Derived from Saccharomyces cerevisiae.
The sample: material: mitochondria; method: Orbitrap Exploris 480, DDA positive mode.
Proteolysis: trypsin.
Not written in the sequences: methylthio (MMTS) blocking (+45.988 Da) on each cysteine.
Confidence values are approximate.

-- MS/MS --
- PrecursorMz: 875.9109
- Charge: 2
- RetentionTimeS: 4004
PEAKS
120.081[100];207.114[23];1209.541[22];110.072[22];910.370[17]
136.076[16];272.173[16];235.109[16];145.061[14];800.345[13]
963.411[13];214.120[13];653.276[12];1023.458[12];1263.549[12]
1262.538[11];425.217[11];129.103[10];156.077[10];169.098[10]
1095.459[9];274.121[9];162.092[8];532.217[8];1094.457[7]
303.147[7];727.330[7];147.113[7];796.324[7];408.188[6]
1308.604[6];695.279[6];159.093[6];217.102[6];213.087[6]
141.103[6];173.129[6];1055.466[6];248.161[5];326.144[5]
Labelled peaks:
110.072  H immonium
120.081  F immonium
136.076  Y immonium
156.077  y1
159.093  W immonium
214.120  b2
303.147  y2
425.217  b5-18
532.217  y4
695.279  y5
796.324  y6
910.370  y7
1023.458  y8
1209.541  y9
1308.604  y10
Proposed peptide: VNAGTVWINTYNDFH
Chance of being right: 0.99
Close rivals: none close
Chemical formula: C80H111N21O24
Mass error: -2.2 ppm
Share of listed intensity explained: 52%
From protein: Potassium-activated aldehyde dehydrogenase, mitochondrial (ALD4, P46367)
Protein positions: 468-482
Measured neutral mass: 1749.807 Da
Peptide ends: one end was not made by the enzyme
Residues whose order the peaks leave open: V1-N2, A3-T5, N12-D13